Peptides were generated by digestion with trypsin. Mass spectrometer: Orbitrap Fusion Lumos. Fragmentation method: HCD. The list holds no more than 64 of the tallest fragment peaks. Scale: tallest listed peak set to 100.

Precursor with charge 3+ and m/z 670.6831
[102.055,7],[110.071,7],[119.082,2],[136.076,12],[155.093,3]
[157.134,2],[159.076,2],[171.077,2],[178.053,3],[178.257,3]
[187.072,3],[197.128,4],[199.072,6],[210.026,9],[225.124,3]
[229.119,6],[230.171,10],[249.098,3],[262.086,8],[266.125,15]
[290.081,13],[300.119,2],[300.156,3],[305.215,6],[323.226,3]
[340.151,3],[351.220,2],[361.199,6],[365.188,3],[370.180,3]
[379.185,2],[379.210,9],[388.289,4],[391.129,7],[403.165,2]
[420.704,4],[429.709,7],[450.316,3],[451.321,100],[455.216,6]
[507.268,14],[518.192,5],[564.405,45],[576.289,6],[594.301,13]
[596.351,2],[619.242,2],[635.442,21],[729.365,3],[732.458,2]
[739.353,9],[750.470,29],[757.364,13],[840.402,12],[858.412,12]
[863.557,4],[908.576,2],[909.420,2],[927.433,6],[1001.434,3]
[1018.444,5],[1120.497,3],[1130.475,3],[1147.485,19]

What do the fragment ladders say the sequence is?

The precursor has m/z 670.6831 and charge 3+, which gives a neutral mass of 2009.027 Da.

The y ions, taken from the C-terminus, build up from water plus a proton (19.018):
y1 451.321: +432.303 = K(+304.21)
y2 564.405: +113.084 = L/I
y3 635.442: +71.037 = A
y4 750.470: +115.028 = D
y5 863.557: +113.087 = L/I
Intact peptide (MH+) less the final y ion: 1146.48 = a gap, left open

b-ion ladder, read starting at the N-terminus, from a single proton (1.007):
b2 266.125: +265.118 = a mass that would fit H + Q
b3 379.210: +113.085 = L/I
b4 507.268: +128.058 = Q
b5 594.301: +87.033 = S
b6 757.364: +163.063 = Y
b7 858.412: +101.048 = T
b8 1018.444: +160.032 = C(+57.02)
b9 1147.485: +129.041 = E

These steps get as far as [gap 265.118]LQSYTC(+57.02)ELDALK(+304.21), leaving the gaps open. Mass does not tell L from I, so L stands for either.

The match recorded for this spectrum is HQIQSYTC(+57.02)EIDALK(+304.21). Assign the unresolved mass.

- HQ: calculated 265.117, observed 265.118
Total: 2009.021 Da calculated, 2009.027 Da from the precursor.

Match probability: 99%
Marked peaks: 451.321 -> y1 +K(+304.21); 564.405 -> y2 +L; 635.442 -> y3 +A; 750.470 -> y4 +D; 863.557 -> y5 +I; 266.125 -> b2 +HQ; 379.210 -> b3 +I; 507.268 -> b4 +Q; 594.301 -> b5 +S; 757.364 -> b6 +Y; 379.185 -> b6++; 858.412 -> b7 +T; 429.709 -> b7++; 1018.444 -> b8 +C(+57.02); 1147.485 -> b9 +E; 732.458 -> y4-H2O; 249.098 -> b2-NH3; 361.199 -> b3-H2O; 576.289 -> b5-H2O; 739.353 -> b6-H2O; 370.180 -> b6-H2O++; 840.402 -> b7-H2O; 420.704 -> b7-H2O++; 729.365 -> a6; 159.076 -> int(DA-CO); 187.072 -> int(DA); 229.119 -> int(ID); 262.086 -> int(TC(+57.02)); 290.081 -> int(C(+57.02)E); 300.156 -> int(IDA); 391.129 -> int(TC(+57.02)E); 403.165 -> int(C(+57.02)EI); 518.192 -> int(C(+57.02)EID); 102.055 -> immonium E; 110.071 -> immonium H; 136.076 -> immonium Y; 305.215 -> intact tag